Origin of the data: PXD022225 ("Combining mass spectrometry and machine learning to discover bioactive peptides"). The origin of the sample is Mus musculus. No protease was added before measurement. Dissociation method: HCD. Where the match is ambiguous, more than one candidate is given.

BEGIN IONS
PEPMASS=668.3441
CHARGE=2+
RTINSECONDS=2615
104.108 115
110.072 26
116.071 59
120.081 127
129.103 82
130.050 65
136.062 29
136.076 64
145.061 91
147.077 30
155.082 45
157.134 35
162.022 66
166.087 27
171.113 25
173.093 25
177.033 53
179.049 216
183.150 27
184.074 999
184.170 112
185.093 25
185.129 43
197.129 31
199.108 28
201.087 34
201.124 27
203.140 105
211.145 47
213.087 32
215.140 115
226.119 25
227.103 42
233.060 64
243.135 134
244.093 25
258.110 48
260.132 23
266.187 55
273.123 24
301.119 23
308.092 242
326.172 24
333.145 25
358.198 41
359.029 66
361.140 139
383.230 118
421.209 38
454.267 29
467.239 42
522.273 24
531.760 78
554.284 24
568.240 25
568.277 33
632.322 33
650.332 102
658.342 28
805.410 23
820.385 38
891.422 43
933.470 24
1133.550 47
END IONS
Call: IESKEAFQEALA
Probability: 0.99
Mods: none; Elemental formula: C59H94N14O21; Share of listed intensity explained: 17%; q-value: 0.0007; Protein: Thioredoxin (Txn, P10639); Protein positions: 5-16; Protein's organism: Mus musculus; Measured neutral mass: 1334.674 Da; Residues whose order the peaks leave open: I1-E2, S3-A6, L11-A12
Assignments: 203.140: y2, 243.135: b2, 658.342: b6, 805.410: b7, 933.470: b8, 467.239: b8^2+, 531.760: b9^2+, 1133.550: b10, 185.129: y2-H2O, 215.140: a2, 120.081: imm F